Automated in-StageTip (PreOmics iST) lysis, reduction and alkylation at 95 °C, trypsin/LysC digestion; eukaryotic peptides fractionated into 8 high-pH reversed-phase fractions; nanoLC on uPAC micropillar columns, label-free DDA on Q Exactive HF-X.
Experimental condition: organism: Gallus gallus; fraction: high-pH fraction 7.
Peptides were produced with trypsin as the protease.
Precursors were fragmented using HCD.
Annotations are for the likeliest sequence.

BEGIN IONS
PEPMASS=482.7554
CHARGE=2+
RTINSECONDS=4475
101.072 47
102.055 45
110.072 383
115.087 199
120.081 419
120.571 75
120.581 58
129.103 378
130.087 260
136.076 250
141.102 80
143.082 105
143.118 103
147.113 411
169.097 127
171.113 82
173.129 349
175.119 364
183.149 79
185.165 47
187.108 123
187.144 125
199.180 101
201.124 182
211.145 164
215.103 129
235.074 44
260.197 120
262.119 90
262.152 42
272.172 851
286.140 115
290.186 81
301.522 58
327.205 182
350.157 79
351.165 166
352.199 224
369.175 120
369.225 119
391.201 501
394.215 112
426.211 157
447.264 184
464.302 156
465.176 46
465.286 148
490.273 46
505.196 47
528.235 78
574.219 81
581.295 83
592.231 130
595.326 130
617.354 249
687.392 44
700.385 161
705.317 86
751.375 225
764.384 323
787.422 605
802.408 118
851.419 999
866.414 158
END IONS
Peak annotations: 147.113 y1 +K; 260.197 y2 +I; 617.354 y5 +EDL; 764.384 y6 +M[Oxidation]; 851.419 y7 +S; 426.211 y7²⁺; 201.124 b2 +IS; 592.231 b5 +M[Oxidation]ED; 705.317 b6 +L; 129.103 y1-H2O; 130.087 y1-NH3; 700.385 y6-CH4SO; 787.422 y7-CH4SO; 394.215 y7-CH4SO²⁺; 574.219 b5-H2O; 173.129 a2; 505.196 internal M[Oxidation]EDL; 102.055 Imm-E
Interpretation: ISM[Oxidation]EDLIK
Est. probability: 60%
Other possibilities: ISM[Oxidation]DELLK (40%)
The evidence is split between these peptides.
Precursor neutral mass: 963.496 Da